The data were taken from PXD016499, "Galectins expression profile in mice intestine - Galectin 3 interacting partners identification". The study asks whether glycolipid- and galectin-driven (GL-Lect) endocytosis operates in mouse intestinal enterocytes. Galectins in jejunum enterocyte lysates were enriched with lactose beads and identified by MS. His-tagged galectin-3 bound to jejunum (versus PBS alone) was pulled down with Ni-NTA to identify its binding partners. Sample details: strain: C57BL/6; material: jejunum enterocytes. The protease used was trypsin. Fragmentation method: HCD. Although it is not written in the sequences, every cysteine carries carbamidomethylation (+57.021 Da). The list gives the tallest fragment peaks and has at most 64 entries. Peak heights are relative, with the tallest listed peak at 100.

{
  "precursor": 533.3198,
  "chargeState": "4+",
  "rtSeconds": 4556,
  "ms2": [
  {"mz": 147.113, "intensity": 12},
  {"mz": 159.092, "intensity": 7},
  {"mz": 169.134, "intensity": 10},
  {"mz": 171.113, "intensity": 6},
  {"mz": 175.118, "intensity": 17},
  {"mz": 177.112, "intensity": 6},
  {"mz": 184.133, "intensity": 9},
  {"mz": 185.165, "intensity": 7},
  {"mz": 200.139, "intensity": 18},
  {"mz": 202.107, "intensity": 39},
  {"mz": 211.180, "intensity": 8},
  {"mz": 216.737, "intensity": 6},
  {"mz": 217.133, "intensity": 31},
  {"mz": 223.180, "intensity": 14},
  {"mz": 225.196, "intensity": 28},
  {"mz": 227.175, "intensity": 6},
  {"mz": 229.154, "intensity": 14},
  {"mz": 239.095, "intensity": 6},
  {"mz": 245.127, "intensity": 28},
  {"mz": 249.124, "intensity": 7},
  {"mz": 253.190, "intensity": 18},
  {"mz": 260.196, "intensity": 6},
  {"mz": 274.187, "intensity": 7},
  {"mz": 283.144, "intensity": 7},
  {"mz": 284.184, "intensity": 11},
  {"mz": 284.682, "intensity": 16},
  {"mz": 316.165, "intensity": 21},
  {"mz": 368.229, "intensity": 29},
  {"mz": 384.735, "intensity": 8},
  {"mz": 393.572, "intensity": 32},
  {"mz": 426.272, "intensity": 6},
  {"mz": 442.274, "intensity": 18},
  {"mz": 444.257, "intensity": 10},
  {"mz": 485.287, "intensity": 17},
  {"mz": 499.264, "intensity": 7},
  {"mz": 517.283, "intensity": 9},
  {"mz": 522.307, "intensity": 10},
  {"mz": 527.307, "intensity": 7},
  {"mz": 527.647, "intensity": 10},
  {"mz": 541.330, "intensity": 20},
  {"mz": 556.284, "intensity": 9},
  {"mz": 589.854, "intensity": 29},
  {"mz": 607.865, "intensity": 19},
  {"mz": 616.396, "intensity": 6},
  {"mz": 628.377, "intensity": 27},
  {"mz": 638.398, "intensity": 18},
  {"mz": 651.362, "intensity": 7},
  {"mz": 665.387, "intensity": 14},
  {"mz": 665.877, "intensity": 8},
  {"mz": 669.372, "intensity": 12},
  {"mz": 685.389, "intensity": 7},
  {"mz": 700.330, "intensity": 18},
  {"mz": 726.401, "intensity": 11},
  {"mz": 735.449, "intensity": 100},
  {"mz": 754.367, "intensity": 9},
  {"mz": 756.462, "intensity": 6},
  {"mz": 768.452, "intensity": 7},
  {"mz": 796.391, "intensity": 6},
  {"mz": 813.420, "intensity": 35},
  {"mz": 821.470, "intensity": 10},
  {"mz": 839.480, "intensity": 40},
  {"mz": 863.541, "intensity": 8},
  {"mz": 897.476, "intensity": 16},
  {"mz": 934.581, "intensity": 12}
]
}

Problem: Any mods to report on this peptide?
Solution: No modifications to list.

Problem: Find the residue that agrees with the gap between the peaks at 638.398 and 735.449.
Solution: The difference is 97.051, which corresponds to proline (P), residue mass 97.053.

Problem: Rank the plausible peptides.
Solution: IAVHTFLGIPFAKPPVGPLR [secure, 99%]

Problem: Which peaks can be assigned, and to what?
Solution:
- 175.12: y1
- 316.17: internal-PFA
- 368.23: y7(2+)
- 393.57: y11(3+)
- 442.27: y4
- 444.26: internal-PFAK
- 499.26: internal-HTFL
- 522.31: b5
- 541.33: y10(2+)
- 589.85: y11(2+)
- 638.40: y6
- 651.36: b6-18
- 669.37: b6
- 735.45: y7
- 821.47: b8-18
- 839.48: b8
- 863.54: y8
- 934.58: y9

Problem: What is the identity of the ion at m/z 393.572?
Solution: Ion y11(3+) is the peak at m/z 393.572: the last 11 residues (PFAKPPVGPLR), charge 3+.